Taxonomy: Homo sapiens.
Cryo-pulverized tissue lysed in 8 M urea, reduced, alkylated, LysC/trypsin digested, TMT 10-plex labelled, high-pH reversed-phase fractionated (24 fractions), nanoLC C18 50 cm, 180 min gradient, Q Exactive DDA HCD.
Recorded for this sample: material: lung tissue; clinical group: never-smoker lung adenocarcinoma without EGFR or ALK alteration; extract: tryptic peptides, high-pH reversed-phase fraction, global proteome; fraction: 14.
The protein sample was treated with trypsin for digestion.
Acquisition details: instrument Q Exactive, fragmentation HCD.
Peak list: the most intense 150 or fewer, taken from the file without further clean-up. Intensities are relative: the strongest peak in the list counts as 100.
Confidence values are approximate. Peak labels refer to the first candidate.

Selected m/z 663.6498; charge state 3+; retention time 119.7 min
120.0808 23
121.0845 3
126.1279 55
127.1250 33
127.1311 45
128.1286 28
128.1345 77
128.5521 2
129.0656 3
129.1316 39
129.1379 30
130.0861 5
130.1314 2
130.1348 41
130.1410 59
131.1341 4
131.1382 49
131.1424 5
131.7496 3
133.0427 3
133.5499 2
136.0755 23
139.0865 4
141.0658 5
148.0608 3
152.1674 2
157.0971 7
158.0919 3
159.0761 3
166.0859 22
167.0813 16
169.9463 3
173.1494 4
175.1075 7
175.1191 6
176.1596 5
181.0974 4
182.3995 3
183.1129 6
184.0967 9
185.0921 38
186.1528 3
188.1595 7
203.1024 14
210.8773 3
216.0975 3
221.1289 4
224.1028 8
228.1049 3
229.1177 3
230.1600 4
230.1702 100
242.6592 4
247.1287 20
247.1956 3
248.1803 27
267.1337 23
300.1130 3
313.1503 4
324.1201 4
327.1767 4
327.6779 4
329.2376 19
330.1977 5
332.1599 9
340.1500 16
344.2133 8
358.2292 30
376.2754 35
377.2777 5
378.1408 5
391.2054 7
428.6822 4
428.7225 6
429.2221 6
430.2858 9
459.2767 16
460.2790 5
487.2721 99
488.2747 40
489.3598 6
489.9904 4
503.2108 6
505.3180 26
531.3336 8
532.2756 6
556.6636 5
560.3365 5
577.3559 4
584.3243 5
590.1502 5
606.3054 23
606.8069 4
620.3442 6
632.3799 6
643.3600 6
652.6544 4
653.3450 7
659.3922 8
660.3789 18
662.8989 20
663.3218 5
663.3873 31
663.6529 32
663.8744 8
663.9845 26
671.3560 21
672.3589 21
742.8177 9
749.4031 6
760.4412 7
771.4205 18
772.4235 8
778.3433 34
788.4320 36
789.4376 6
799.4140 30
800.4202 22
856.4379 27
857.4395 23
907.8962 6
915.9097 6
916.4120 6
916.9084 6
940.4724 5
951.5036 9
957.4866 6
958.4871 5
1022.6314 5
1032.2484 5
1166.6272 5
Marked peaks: imm F = 120.08, imm F+i = 121.08, reporter = 126.13, reporter = 127.13, reporter = 127.13, reporter = 128.13, reporter = 128.13, reporter = 129.13, reporter = 129.14, reporter = 130.13, reporter = 130.13, reporter = 130.14, reporter = 131.13, reporter = 131.14, reporter = 131.14, imm C(cam) = 133.04, tag ion = 230.17, b1 = 344.21, y1 = 376.28, y1+i = 377.28, y2 = 505.32, b3 = 532.28, y7²⁺ = 606.31, y7²⁺+i = 606.81, y3 = 620.34, prec³⁺ = 663.65, prec³⁺+i = 663.98, b10²⁺ = 742.82, b5 = 778.34
Best match: [+229.1629]-NMGMDFC[+57.0215]RQDEK[+229.1629] - 0.98
Modifications: a TMT 6/10/11-plex tag on the N-terminus, carbamidomethylation on C7 and a TMT 6/10/11-plex tag on K12; Molecular formula: C76[13C]8H135N21[15N]2O26S3; Theoretical neutral mass: 1987.9320 Da; Protein match: Procollagen-lysine,2-oxoglutarate 5-dioxygenase 2 (PLOD2, O00469); Taxon: Homo sapiens; Observed mass: 1987.928 Da; Residues the ladder does not order: M2-G3, M4-D5, F6-Q9